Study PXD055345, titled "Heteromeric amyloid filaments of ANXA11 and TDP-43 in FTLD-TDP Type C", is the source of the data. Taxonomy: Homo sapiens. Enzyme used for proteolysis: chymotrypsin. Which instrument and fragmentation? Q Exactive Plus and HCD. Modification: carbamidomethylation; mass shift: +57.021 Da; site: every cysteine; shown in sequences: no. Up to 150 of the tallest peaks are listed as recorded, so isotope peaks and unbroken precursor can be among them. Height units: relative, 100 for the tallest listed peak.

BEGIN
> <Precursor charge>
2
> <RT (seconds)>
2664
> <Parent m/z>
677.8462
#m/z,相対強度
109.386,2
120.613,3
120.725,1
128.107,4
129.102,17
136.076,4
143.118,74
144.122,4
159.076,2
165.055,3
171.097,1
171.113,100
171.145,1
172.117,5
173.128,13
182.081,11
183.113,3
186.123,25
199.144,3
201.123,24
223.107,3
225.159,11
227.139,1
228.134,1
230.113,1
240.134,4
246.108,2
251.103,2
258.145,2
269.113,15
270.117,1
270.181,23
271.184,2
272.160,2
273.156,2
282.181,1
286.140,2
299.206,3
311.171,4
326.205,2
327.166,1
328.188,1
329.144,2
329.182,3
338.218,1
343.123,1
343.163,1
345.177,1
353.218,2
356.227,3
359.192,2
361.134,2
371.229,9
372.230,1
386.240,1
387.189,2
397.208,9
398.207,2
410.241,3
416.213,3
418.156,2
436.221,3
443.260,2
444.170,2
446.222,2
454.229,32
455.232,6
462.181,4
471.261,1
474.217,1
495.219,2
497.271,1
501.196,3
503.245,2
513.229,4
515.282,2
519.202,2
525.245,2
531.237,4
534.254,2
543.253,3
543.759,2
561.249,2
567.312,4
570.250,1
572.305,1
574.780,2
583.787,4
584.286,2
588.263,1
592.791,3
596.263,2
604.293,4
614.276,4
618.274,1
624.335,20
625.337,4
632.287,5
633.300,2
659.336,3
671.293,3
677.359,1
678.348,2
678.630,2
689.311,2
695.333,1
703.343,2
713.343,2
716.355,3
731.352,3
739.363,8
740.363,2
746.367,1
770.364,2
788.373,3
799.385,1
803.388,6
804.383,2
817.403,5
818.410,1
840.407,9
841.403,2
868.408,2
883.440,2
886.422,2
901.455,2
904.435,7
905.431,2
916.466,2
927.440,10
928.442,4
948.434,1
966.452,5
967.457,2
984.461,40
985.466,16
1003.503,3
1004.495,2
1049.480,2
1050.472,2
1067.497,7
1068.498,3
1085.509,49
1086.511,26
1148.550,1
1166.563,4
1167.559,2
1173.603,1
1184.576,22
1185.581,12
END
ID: AVVTGSTDGIGKSY
Chance of being right: 99%
Calculated mass: 1353.6776 Da
Organism: Homo sapiens
Fragment matches: 136.076: Imm-Y | 143.118: a(2) | 144.122: a(2)+i | 159.076: int. TG | 171.113: b(2) | 172.117: b(2)+i | 173.128: int. VT-CO | 182.081: y(1) | 183.113: int. VT-H2O | 186.123: int. GK | 199.144: int. VV | 201.123: int. VT | 228.134: int. GIG | 240.134: int. VTG-H2O | 246.108: int. TGS | 251.103: y(2)-H2O | 258.145: int. VTG | 269.113: y(2) | 270.117: y(2)+i | 270.181: b(3) | 271.184: b(3)+i | 273.156: int. GKS | 286.140: int. DGI | 299.206: int. IGK | 343.163: int. DGIG | 345.177: int. VTGS | 353.218: b(4)-H2O | 356.227: int. GIGK | 361.134: int. GSTD | 371.229: b(4) | 372.230: b(4)+i | 386.240: int. IGKS | 387.189: int. TDGI | 397.208: y(3) | 410.241: b(5)-H2O | 436.221: y(4)-H2O | 454.229: y(4) | 455.232: y(4)+i | 497.271: b(6)-H2O | 515.282: b(6) | 534.254: y(11)-H2O(2+) | 543.253: y(11)(2+) | 543.759: y(11)(2+)+i | 567.312: y(5) | 583.787: y(12)-H2O(2+) | 584.286: y(12)-H2O(2+)+i | 592.791: y(12)(2+) | 624.335: y(6) | 625.337: y(6)+i | 713.343: b(8)-H2O | 731.352: b(8) | 739.363: y(7) | 740.363: y(7)+i | 770.364: b(9)-H2O | 788.373: b(9) | 840.407: y(8) | 841.403: y(8)+i | 901.455: b(10) | 927.440: y(9) | 928.442: y(9)+i | 966.452: y(10)-H2O | 967.457: y(10)-H2O+i | 984.461: y(10) | 985.466: y(10)+i | 1067.497: y(11)-H2O | 1068.498: y(11)-H2O+i | 1085.509: y(11) | 1086.511: y(11)+i | 1166.563: y(12)-H2O | 1167.559: y(12)-H2O+i | 1173.603: b(13) | 1184.576: y(12) | 1185.581: y(12)+i